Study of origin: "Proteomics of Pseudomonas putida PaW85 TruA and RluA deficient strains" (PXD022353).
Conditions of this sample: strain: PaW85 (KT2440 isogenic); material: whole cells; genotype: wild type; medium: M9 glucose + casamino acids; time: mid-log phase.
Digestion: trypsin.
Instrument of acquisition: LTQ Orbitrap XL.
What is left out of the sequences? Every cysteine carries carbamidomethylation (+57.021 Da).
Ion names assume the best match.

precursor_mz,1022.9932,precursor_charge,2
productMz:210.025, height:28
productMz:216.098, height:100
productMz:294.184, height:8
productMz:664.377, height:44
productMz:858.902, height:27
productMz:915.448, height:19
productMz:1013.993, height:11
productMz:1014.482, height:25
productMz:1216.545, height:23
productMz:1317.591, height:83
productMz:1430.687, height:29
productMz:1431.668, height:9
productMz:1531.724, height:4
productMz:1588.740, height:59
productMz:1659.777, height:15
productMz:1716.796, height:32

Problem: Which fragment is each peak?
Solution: y2+ +FK 294.184, y6+ 664.377, y10+ 1216.545, y11+ +T 1317.591, y12+ +I 1430.687, y13+ +T 1531.724, y14+ +G 1588.740, y15+ +A 1659.777, y16+ +G 1716.796, y16++ 858.902, y17++ +I 915.448, b2+ +TN 216.098, p-H2O++ 1013.993, p-NH3++ 1014.482

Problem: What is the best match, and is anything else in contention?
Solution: TNIGAGTITCNYDGANKFK (0.99)

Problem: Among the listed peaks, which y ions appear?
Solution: y2, y6, y10, y11, y12, y13, y14, y15, y16 and y17.